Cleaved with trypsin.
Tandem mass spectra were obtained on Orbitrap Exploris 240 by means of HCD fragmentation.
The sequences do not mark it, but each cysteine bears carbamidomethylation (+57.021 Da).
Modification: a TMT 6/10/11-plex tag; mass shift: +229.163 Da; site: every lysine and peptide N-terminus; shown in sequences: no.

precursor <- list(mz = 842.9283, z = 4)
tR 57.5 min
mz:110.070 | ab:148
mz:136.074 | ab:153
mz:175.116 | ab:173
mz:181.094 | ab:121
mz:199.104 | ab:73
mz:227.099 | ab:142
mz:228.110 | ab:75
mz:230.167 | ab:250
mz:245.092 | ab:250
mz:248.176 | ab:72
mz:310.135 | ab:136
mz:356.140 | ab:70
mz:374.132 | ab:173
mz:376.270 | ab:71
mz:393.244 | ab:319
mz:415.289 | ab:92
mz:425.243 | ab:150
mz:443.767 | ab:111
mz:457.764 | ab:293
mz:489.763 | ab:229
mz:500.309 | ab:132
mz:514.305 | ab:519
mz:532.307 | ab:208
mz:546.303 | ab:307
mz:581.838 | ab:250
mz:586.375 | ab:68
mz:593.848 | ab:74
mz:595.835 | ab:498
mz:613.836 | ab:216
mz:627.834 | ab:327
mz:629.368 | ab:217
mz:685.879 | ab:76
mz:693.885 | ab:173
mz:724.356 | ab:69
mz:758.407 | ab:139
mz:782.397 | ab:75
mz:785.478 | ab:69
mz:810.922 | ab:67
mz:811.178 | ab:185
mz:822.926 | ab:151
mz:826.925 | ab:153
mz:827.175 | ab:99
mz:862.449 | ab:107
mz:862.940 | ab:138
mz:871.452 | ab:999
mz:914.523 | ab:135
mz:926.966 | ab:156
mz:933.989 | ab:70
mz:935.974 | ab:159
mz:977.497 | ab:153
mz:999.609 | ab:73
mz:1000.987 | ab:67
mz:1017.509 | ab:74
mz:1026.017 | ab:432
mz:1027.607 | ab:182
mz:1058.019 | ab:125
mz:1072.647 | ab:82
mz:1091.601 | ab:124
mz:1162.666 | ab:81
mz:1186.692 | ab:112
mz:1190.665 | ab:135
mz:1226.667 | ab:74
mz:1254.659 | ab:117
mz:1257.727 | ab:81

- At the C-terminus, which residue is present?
  Arginine, written R.

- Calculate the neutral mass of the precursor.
  3367.684 Da = 4 × (m/z − 1.00728).

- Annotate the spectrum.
  175.12 (y1); 415.29 (y5^2); 1072.65 (y8); 1186.69 (y9); 593.85 (y9^2); 1257.73 (y10); 629.37 (y10^2); 693.89 (y11^2); 758.41 (y12^2); 822.93 (y13^2); 871.45 (y14^2); 935.97 (y15^2); 1058.02 (y17^2); 425.24 (b3^2); 489.76 (b4^2); 1091.60 (b5); 546.30 (b5^2); 1254.66 (b6); 627.83 (b6^2); 586.38 (y3-17); 862.45 (y14-18^2); 862.94 (y14-17^2); 926.97 (y15-18^2); 1000.99 (y16-17^2); 1026.02 (y17-64^2); 785.48 (b3-64); 914.52 (b4-64); 1027.61 (b5-64); 1190.67 (b6-64); 1226.67 (a6); 826.93 (precursor-64^4); 356.14 (int(EPE)); 374.13 (int(PM[Oxidation]E)); 136.07 (Y immonium); 230.17 (intact tag); 827.18 (precursor-64^4 13C)

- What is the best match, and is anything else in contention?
  KM[Oxidation]DELYPM[Oxidation]EPEEEANGGEILAKR
Confidence: 0.99
Also possible: none close

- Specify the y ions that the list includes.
  y1, y5, y8, y9, y10, y11, y12, y13, y14, y15 and y17.

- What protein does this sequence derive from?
  Proenkephalin-A (Penk, P22005), residues 113 to 135.

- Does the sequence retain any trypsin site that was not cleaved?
  Yes; the enzyme missed 2, after K1 and K22.

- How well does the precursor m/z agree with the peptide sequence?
  m/z (calc) = 842.9385; error = -12.1 ppm.